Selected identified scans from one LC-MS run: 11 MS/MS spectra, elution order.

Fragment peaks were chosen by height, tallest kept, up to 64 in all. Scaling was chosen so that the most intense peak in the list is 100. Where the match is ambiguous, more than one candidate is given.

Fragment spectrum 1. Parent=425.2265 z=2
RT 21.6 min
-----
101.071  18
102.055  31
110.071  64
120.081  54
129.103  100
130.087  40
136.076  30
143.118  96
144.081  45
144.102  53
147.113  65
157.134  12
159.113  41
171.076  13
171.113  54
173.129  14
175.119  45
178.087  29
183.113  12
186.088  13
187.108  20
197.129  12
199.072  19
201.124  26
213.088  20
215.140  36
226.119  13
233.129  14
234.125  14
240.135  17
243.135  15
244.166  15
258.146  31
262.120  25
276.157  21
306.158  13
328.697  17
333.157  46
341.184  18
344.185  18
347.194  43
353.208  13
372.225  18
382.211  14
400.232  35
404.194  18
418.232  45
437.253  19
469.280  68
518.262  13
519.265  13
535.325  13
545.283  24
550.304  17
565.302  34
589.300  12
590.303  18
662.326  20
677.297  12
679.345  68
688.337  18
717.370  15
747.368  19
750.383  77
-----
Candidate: VANFAAEK
How sure: confident, 99%
Other candidates: -
Mods: none
Source protein: Perforin-1 (Prf1, P10820)
Labelled peaks:
mz,ion
147.113,y1
276.157,y2
347.194,y3
418.232,y4
565.302,y5
679.345,y6
750.383,y7
171.113,b2
129.103,y1-H2O
130.087,y1-NH3
258.146,y2-H2O
143.118,a2
333.157,int ANF
404.194,int ANFA
102.055,imm(E)
120.081,imm(F)

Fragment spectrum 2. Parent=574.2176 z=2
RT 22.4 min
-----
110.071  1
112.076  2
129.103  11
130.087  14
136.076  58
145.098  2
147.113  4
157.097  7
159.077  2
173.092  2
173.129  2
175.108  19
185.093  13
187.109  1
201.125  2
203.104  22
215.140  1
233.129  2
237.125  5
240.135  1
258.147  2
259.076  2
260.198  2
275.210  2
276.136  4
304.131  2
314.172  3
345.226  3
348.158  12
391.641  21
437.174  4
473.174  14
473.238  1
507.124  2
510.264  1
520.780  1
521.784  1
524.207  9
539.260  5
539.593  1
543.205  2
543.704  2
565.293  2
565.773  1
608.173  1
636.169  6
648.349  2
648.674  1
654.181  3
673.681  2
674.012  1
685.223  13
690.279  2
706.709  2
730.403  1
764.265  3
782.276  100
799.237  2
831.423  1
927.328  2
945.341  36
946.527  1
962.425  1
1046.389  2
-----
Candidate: TTYPC[+58.0055]SC[+58.0055]EK
How sure: fairly confident, 90%
Other candidates: -
Source protein: CD82 antigen (Cd82, P40237)
Labelled peaks:
mz,ion
147.113,y1
437.174,y3
524.207,y4
685.223,y5
782.276,y6
391.641,y6^2+
945.341,y7
473.174,y7^2+
1046.389,y8
203.104,b2
129.103,y1-H2O
130.087,y1-NH3
258.147,y2-H2O
764.265,y6-H2O
927.328,y7-H2O
185.093,b2-H2O
348.158,b3-H2O
175.108,a2
259.076,int PC[+58.0055]
507.124,int PC[+58.0055]SC[+58.0055]
636.169,int PC[+58.0055]SC[+58.0055]E
136.076,imm(Y)

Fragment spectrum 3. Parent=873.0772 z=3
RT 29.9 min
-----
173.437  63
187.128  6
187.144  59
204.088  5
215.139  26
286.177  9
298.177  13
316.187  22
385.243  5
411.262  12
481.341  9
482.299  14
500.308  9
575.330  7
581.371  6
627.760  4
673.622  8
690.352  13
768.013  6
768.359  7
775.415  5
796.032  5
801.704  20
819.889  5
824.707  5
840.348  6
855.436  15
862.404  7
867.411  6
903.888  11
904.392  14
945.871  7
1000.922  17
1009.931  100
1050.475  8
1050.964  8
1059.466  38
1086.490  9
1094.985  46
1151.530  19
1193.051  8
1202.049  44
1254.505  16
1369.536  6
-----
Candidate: TITIAVPDKATHDGSSC[+58.0055]GDDRNSAK
How sure: fairly confident, 90%
Other candidates: -
Source protein: Lysosome-associated membrane glycoprotein 2 (Lamp2, P17047)
Labelled peaks:
mz,ion
575.330,y5
690.352,y6
862.404,y8
1254.505,y12
627.760,y12^2+
1369.536,y13
903.888,y17^2+
1009.931,y19^2+
1059.466,y20^2+
1094.985,y21^2+
1151.530,y22^2+
768.013,y22^3+
1202.049,y23^2+
801.704,y23^3+
215.139,b2
316.187,b3
500.308,b5
1000.922,y19-H2O^2+
1050.964,y20-NH3^2+
1193.051,y23-H2O^2+
298.177,b3-H2O
411.262,b4-H2O
482.299,b5-H2O
581.371,b6-H2O
187.144,a2
867.411,prec-NH3^3+
286.177,int TIA
385.243,int TIAV
768.359,y22^3+ M+1
904.392,y17^2+ M+1

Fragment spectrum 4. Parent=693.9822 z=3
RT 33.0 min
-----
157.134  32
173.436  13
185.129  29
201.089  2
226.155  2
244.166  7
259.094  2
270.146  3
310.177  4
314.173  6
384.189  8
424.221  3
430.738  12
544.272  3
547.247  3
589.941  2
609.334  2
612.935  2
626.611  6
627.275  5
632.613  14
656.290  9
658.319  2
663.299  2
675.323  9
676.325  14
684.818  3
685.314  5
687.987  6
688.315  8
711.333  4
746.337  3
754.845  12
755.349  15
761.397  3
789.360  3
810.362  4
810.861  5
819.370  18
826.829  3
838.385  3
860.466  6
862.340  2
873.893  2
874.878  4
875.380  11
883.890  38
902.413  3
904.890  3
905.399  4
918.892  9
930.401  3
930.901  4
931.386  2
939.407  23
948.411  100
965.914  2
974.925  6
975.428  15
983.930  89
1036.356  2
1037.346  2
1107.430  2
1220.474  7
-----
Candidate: LAEEESC[+58.0055]REDVTRVC[+58.0055]PK
How sure: fairly confident, 90%
Other candidates: -
Source protein: Golgi apparatus protein 1 (Glg1, Q61543)
Labelled peaks:
mz,ion
244.166,y2
761.397,y6
860.466,y7
430.738,y7^2+
711.333,y11^2+
754.845,y12^2+
819.370,y13^2+
883.890,y14^2+
948.411,y15^2+
632.613,y15^3+
983.930,y16^2+
656.290,y16^3+
185.129,b2
314.173,b3
1220.474,b10
838.385,b14^2+
918.892,b15^2+
226.155,y2-H2O
746.337,y12-NH3^2+
810.362,y13-H2O^2+
810.861,y13-NH3^2+
874.878,y14-H2O^2+
875.380,y14-NH3^2+
939.407,y15-H2O^2+
974.925,y16-H2O^2+
157.134,a2
687.987,prec-H2O^3+
688.315,prec-NH3^3+
201.089,int AE
259.094,int EE
755.349,y12^2+ M+1
975.428,y16-H2O^2+ M+1

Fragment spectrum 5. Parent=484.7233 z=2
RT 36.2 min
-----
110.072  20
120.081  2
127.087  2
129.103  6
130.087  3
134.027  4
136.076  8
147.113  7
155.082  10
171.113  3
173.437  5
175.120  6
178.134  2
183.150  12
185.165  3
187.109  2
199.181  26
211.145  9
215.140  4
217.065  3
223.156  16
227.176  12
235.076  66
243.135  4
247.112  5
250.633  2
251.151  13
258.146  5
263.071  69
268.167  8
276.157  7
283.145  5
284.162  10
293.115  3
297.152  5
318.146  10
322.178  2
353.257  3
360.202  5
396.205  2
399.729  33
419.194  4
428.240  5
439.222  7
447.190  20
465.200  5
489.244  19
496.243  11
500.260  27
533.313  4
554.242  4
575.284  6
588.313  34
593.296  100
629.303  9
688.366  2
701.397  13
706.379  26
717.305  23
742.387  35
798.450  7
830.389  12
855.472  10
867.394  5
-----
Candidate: TC[+58.0055]IPGYEK
How sure: fairly confident, 90%
Other candidates: -
Source protein: Tissue factor pathway inhibitor (Tfpi, O54819)
Labelled peaks:
mz,ion
147.113,y1
276.157,y2
439.222,y3
496.243,y4
593.296,y5
297.152,y5^2+
706.379,y6
867.394,y7
263.071,b2
129.103,y1-H2O
130.087,y1-NH3
258.146,y2-H2O
575.284,y5-H2O
688.366,y6-H2O
235.076,a2
127.087,int PG-CO
155.082,int PG
183.150,int IP-CO
211.145,int IP
268.167,int IPG
293.115,int YE
318.146,int PGY
447.190,int PGYE
136.076,imm(Y)

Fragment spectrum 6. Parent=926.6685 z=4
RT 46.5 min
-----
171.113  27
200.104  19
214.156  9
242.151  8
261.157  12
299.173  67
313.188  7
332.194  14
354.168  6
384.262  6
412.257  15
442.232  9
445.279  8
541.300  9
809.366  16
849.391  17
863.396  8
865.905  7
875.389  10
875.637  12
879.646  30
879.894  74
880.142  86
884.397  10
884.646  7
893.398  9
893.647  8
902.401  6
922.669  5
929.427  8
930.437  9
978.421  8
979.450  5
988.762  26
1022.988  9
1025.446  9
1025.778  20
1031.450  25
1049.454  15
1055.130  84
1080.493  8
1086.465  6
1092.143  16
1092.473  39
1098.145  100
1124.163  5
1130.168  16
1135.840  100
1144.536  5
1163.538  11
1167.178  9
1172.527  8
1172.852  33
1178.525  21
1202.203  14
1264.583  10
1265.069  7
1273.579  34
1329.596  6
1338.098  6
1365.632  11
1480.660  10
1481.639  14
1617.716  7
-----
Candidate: VAQLEAQC[+58.0055]QEPC[+58.0055]KDSVQIHDTTGKDC[+58.0055]QEIANK
How sure: fairly confident, 90%
Other candidates: -
Source protein: Fibrinogen gamma chain (Fgg, Q8VCM7)
Labelled peaks:
mz,ion
261.157,y2
332.194,y3
445.279,y4
863.396,y7
978.421,y8
1163.538,y10
1264.583,y11
1365.632,y12
1480.660,y13
1617.716,y14
809.366,y14^2+
865.905,y15^2+
1022.988,y18^2+
1080.493,y19^2+
1273.579,y22^2+
849.391,y22^3+
1338.098,y23^2+
988.762,y25^3+
1031.450,y26^3+
1055.130,y27^3+
1098.145,y28^3+
1135.840,y29^3+
1178.525,y30^3+
1202.203,y31^3+
171.113,b2
299.173,b3
412.257,b4
541.300,b5
1265.069,y22-NH3^2+
1329.596,y23-NH3^2+
384.262,a4
200.104,int AQ
214.156,int QL-CO
242.151,int QL
313.188,int AQL
442.232,int AQLE
1481.639,y13 M+1

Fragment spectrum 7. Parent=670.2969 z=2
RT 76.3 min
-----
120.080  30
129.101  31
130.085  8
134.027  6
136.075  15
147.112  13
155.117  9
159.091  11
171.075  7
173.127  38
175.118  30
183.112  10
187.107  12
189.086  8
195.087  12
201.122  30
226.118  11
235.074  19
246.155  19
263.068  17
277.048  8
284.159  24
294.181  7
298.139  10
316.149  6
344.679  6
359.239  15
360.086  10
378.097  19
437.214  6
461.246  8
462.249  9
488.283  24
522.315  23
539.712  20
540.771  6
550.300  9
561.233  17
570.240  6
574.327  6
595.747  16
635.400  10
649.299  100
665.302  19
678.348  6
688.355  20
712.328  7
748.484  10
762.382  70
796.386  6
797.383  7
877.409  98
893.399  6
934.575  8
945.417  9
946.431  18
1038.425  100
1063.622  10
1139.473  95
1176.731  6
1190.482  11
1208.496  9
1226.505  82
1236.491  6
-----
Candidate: LSTC[+58.0055]DLC[+58.0055]EIAR
How sure: fairly confident, 90%
Other candidates: -
Source protein: AMP deaminase 3 (Ampd3, O08739)
Labelled peaks:
mz,ion
175.118,y1
246.155,y2
359.239,y3
488.283,y4
649.299,y5
762.382,y6
877.409,y7
1038.425,y8
1139.473,y9
570.240,y9^2+
1226.505,y10
201.122,b2
316.149,y5-H2O^2+
561.233,y9-H2O^2+
1208.496,y10-H2O
183.112,b2-H2O
284.159,b3-H2O
173.127,a2
171.075,int ST-H2O
189.086,int ST
235.074,int TC[+58.0055]-CO
263.068,int TC[+58.0055]
277.048,int C[+58.0055]D
360.086,int TC[+58.0055]D-H2O
378.097,int TC[+58.0055]D

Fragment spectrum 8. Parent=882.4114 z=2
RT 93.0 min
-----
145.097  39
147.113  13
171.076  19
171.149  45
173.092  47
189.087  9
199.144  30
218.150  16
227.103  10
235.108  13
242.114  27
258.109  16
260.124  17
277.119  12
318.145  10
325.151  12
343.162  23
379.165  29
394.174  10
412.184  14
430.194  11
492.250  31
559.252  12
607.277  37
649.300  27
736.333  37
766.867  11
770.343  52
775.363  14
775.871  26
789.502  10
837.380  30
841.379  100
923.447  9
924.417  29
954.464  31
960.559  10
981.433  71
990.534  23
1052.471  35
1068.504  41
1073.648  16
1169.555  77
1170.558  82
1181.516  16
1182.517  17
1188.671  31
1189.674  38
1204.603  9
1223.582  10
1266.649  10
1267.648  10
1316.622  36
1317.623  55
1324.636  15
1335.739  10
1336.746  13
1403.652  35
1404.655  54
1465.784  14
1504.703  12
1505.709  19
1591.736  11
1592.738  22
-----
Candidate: TASTSFTNIAYDLC[+58.0055]AK
How sure: fairly confident, 90%
Other candidates: -
Source protein: Heparan sulfate 2-O-sulfotransferase 1 (Hs2st1, Q8R3H7)
Labelled peaks:
mz,ion
147.113,y1
218.150,y2
379.165,y3
492.250,y4
607.277,y5
770.343,y6
841.379,y7
954.464,y8
1068.504,y9
1169.555,y10
1316.622,y11
1403.652,y12
1504.703,y13
1591.736,y14
173.092,b2
260.124,b3
923.447,b9
242.114,b3-H2O
343.162,b4-H2O
430.194,b5-H2O
145.097,a2
171.076,int ST-H2O
189.087,int ST
235.108,int SF
1170.558,y10 M+1
1317.623,y11 M+1
1404.655,y12 M+1
1505.709,y13 M+1

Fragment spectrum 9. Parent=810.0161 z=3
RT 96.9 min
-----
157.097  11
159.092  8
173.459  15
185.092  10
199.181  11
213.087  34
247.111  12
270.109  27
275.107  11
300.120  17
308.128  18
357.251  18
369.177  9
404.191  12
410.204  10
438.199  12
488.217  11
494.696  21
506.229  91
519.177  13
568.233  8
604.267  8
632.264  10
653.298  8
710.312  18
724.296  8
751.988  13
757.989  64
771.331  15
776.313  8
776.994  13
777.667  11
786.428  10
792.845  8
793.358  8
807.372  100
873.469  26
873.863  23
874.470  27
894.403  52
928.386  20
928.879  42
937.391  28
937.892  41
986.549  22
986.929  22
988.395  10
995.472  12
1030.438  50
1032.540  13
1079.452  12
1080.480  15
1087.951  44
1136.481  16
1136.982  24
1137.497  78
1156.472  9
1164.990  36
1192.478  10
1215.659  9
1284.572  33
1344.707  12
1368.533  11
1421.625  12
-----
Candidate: VGPDSVQC[+58.0055]YHFGWSPGFPTC[+58.0055]K
How sure: fairly confident, 90%
Other candidates: -
Source protein: Complement factor H (Cfh, P06909)
Labelled peaks:
mz,ion
308.128,y2
506.229,y4
653.298,y5
710.312,y6
807.372,y7
404.191,y7^2+
894.403,y8
1080.480,y9
1137.497,y10
1284.572,y11
1421.625,y12
792.845,y13^2+
937.391,y15^2+
986.929,y16^2+
1030.438,y17^2+
1087.951,y18^2+
1136.481,y19^2+
757.989,y19^3+
1164.990,y20^2+
776.994,y20^3+
157.097,b2
369.177,b4
488.217,y4-H2O
928.386,y15-H2O^2+
928.879,y15-NH3^2+
1156.472,y20-NH3^2+
438.199,b5-H2O
185.092,int SP
213.087,int PD
270.109,int GPD
300.120,int PDS
159.092,imm(W)
793.358,y13^2+ M+1
937.892,y15^2+ M+1
1136.982,y19^2+ M+1

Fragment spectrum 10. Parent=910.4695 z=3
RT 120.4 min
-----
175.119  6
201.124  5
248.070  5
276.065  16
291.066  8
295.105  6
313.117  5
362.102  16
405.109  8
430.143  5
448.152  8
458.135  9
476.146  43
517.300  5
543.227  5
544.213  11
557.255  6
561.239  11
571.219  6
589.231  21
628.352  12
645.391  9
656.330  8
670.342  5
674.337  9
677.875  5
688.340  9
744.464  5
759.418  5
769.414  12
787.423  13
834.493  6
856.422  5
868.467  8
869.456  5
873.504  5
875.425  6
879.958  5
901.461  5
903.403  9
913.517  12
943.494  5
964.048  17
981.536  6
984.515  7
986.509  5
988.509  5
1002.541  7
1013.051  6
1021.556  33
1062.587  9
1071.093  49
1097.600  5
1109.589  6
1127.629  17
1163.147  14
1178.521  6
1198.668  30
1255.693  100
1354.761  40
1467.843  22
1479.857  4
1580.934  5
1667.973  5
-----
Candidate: GGC[+58.0055]EAIVDTGTSLLVGPVEEVKELQK
How sure: fairly confident, 90%
Other candidates: -
Labelled peaks:
mz,ion
517.300,y4
645.391,y5
744.464,y6
873.504,y7
1002.541,y8
1198.668,y10
1255.693,y11
628.352,y11^2+
1354.761,y12
677.875,y12^2+
1467.843,y13
1580.934,y14
1667.973,y15
834.493,y15^2+
913.517,y17^2+
964.048,y18^2+
1021.556,y19^2+
1071.093,y20^2+
1127.629,y21^2+
1163.147,y22^2+
276.065,b3
405.109,b4
476.146,b5
589.231,b6
1013.051,y19-NH3^2+
1062.587,y20-NH3^2+
458.135,b5-H2O
571.219,b6-H2O
248.070,a3
448.152,a5
561.239,a6
201.124,int SL
291.066,int C[+58.0055]E
362.102,int C[+58.0055]EA

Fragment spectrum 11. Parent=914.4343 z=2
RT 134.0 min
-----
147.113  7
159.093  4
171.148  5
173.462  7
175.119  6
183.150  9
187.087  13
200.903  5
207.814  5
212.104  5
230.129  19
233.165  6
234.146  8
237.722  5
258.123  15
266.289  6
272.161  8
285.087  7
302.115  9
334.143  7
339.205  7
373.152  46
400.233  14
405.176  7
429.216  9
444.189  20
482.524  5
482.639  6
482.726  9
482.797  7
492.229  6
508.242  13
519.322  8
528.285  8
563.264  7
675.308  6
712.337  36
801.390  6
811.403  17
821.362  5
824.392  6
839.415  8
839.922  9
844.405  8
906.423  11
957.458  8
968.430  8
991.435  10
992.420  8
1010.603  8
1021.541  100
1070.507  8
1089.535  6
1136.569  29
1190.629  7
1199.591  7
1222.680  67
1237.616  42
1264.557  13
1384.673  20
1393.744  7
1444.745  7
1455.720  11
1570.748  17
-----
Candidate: AWDAFTDPLVGFC[+58.0055]ISK
How sure: fairly confident, 90%
Other candidates: -
Source protein: Sodium-dependent lysophosphatidylcholine symporter 1 (Mfsd2a, Q9DA75)
Labelled peaks:
mz,ion
147.113,y1
234.146,y2
508.242,y4
712.337,y6
811.403,y7
1021.541,y9
1136.569,y10
1237.616,y11
1384.673,y12
1455.720,y13
1570.748,y14
258.123,b2
373.152,b3
444.189,b4
230.129,a2
302.115,int WD
334.143,int DAF
159.093,imm(W)
Likely also present: GMVFGIPDGVLELVPQR/2 at m/z 914.00, with y1 175.119, y3 400.233, b5 492.229, y9 1010.603, y11 1222.680

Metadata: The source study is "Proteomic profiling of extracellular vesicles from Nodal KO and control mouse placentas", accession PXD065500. In terms of species, the sample is from Mus musculus. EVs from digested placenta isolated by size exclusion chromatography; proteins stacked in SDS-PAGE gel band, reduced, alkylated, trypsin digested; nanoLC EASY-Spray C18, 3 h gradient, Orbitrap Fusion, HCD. Proteins were digested with trypsin. Spectrometer: Orbitrap Fusion.